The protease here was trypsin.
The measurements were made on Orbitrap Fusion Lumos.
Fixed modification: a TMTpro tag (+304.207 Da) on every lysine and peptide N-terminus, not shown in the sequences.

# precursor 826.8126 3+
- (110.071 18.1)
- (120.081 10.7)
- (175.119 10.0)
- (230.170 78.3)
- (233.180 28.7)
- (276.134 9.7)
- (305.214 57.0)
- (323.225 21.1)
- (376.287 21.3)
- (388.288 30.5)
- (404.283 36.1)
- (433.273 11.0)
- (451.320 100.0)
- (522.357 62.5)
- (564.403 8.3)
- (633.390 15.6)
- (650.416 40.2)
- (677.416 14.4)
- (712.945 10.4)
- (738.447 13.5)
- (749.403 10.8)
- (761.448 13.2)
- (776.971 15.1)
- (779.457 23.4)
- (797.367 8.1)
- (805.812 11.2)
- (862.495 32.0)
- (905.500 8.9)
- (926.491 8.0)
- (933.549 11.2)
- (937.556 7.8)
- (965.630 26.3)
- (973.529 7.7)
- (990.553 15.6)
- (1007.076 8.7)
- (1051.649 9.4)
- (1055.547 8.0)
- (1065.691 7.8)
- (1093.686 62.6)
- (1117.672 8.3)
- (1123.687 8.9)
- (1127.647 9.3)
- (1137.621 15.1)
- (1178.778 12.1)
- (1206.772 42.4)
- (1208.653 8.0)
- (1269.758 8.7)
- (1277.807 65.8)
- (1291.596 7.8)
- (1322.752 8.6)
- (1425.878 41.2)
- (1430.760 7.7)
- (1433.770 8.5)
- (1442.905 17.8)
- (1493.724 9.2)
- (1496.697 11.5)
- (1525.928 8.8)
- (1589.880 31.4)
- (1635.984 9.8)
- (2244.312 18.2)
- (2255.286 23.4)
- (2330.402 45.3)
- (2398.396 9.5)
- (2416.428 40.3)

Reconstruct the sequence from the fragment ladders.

The precursor ion at m/z 826.8126 carries charge 3+, so its neutral mass is 2477.416 Da.

Take water plus a proton (19.018) as the start and read the y series from the C-terminus:
y1 451.320: +432.302 = K(+304.21)
y2 522.357: +71.037 = A
y3 650.416: +128.059 = Q
y4 779.457: +129.041 = E
y5 926.491: +147.034 = M(+15.99)
Going from the last y ion to the whole peptide (MH+): 1551.93 = a gap, left open

Beginning at a proton (1.007), read the b ions from the N-terminus:
b1 404.283: +403.276 = V with the terminal +304.21
b3 965.630: +561.347 = possibly E + K(+304.21)
b4 1093.686: +128.056 = Q
b5 1206.772: +113.086 = L/I
b6 1277.807: +71.035 = A

Joining the ladders at b 1277.807 and y 926.491: 275.13 = possibly F + Q

Combined: V<561.347>QLA<275.13>M(+15.99)EQAK. These steps give only the mass of each gap. Each L may be isoleucine.

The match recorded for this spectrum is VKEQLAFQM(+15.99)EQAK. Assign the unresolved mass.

561.347: K(+304.21)E, 561.345 by calculation
275.13: FQ, 275.127 by calculation
Calculated mass 2477.413 Da; observed 2477.416 Da.

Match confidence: very high, 99%
Fragment matches: immonium F at 120.081 | int. FQ at 276.134 | tag ion at 305.214 | a1 at 376.287 | b1 at 404.283 | y1 at 451.320 | y2 at 522.357 | y3-NH3 at 633.390 | y3 at 650.416 | b7++ at 712.945 | y4-H2O at 761.448 | b8++ at 776.971 | y4 at 779.457 | y5-CH4SO at 862.495 | y5 at 926.491 | b3 at 965.630 | y6-CH4SO at 990.553 | a4 at 1065.691 | b4 at 1093.686 | y7-CH4SO at 1137.621 | a5 at 1178.778 | b5 at 1206.772 | y8-CH4SO at 1208.653 | b6 at 1277.807